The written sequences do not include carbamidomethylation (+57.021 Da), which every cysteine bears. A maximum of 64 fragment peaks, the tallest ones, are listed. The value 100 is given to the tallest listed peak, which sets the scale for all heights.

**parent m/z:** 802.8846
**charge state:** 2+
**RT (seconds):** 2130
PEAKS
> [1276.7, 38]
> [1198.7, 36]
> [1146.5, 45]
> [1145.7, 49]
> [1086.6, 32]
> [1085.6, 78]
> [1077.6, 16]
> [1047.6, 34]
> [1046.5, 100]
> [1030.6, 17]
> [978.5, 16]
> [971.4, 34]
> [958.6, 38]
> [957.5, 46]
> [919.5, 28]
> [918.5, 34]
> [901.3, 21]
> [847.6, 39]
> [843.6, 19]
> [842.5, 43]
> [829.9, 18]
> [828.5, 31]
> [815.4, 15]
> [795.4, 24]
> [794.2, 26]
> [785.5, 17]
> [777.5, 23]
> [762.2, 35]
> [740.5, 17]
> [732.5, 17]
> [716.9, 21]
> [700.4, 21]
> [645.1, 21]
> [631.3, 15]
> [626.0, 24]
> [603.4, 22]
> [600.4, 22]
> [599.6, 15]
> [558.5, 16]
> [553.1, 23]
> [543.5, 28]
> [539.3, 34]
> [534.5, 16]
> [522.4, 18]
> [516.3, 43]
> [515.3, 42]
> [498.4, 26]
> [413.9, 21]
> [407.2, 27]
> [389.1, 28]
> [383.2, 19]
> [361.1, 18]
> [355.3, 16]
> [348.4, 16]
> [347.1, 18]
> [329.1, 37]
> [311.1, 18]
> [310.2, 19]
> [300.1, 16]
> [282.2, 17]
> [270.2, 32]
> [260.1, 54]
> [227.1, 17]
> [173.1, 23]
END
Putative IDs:
* GDSFIKEQTASMYK (prob. 99%)
Molecular formula: C70H109N17O24S | Theoretical neutral mass: 1603.7552 Da | Mass error: -0.3 ppm | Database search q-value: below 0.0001 | From protein: ERBB-3 BINDING PROTEIN 1 (EBP1, Q96327) | Location: 54-67 | Precursor neutral mass: 1603.755 Da | Stretches of unproven order: G1-D2, T9-A10, S11-M12, Y13-K14
Labelled peaks: 173.1 -> b2, 260.1 -> b3, 310.2 -> y2, 389.1 -> b4-H2O, 407.2 -> b4, 539.3 -> b10²⁺, 543.5 -> y9²⁺, 631.3 -> b6-NH3, 700.4 -> y6, 716.9 -> y12²⁺, 777.5 -> b7, 794.2 -> prec-H2O²⁺, 828.5 -> y7, 957.5 -> y8, 1077.6 -> b10, 1085.6 -> y9, 1086.6 -> y9 isotope, 1198.7 -> y10

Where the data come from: The biological material was derived from Arabidopsis thaliana. Experimental condition: treatment: CLE45 peptide; material: roots; dose: 20 nM; time: 3 h treatment; extract: anti-GFP immunoprecipitate, gel lane 15-250 kDa. Digestion: trypsin. The peptides were measured on Orbitrap Fusion. MS2 resolution: low (0.5 m/z tolerance).